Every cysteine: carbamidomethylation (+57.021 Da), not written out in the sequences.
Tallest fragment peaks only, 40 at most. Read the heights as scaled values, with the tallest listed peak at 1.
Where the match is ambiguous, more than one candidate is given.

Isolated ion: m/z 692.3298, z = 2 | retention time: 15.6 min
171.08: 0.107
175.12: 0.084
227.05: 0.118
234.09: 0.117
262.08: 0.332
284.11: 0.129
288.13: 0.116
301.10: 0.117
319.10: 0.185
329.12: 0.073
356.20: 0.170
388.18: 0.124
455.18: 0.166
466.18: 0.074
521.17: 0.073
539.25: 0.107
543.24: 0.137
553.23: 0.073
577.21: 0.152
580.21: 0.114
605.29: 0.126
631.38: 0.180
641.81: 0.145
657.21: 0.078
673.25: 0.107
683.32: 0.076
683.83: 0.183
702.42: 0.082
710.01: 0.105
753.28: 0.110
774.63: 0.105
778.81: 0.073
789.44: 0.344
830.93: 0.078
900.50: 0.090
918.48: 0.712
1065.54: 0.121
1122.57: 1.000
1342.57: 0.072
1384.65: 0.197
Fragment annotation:
y1 +R	175.12
y5	631.38
y6 +A	702.42
y7 +S	789.44
y8 +E	918.48
y9 +F	1065.54
y10 +G	1122.57
y11++ +C	641.81
b2 +TC	262.08
b3 +G	319.10
b4 +F	466.18
b7 +ESA	753.28
y3-NH3	388.18
b3-H2O	301.10
b5-H2O	577.21
prec-H2O++	683.32
prec-NH3++	683.83
Assignment: TCGFESALLTER
Confidence: 0.99
Formula: C58H94N16O21S
Calculated mass: 1382.6500 Da
Error: -3.6 ppm
Bonds covered: 8 of 11
Order not fixed by the main ion series: L8-E11

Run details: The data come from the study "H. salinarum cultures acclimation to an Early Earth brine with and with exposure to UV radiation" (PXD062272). The sample originates from Halobacterium salinarum NRC-1. Sample conditions: strain: NRC-1; material: cell envelope extract; extract: cell envelope proteins, tryptic digest. The peptides result from digestion with trypsin. Spectra from maXis.